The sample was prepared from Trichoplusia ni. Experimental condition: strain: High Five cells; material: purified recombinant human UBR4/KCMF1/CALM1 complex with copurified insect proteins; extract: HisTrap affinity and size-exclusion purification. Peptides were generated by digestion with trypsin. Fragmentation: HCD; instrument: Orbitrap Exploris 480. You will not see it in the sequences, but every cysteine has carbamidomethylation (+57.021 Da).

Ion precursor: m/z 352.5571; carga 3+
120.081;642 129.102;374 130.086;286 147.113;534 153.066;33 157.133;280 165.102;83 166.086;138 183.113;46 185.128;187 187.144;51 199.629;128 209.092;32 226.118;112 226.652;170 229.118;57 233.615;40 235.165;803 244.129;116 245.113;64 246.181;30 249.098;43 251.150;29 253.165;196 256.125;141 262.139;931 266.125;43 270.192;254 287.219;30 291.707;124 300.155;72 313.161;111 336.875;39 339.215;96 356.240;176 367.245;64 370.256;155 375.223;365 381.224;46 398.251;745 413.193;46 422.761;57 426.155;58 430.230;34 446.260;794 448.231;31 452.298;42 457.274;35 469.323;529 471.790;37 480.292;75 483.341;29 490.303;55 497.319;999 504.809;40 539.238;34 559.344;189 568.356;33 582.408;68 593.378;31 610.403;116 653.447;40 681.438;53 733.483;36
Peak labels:
147.113 y1
262.139 y2
375.223 y3
446.260 y4
559.344 y5
471.790 y8(2+)
270.192 b2
398.251 b3
199.629 b3(2+)
497.319 b4
610.403 b5
681.438 b6
129.102 y1-18
130.086 y1-17
244.129 y2-18
245.113 y2-17
253.165 b2-17
381.224 b3-17
480.292 b4-17
593.378 b5-17
370.256 a3
469.323 a4
582.408 a5
653.447 a6
157.133 int LA-28
185.128 int LA
229.118 int LD
300.155 int ALD
Proposed sequence: IRQVLALDK
ID confidence: 0.99
Formula: C47H86N14O13
Theoretical neutral mass: 1054.6499 Da
Share of listed intensity explained: 68%
Backbone bonds with an ion: 8 of 8
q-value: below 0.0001
From protein: glutamine--fructose-6-phosphate transaminase (isomerizing) (LOC113492741, A0A7E5VD55)
Order not shown by the fragments: none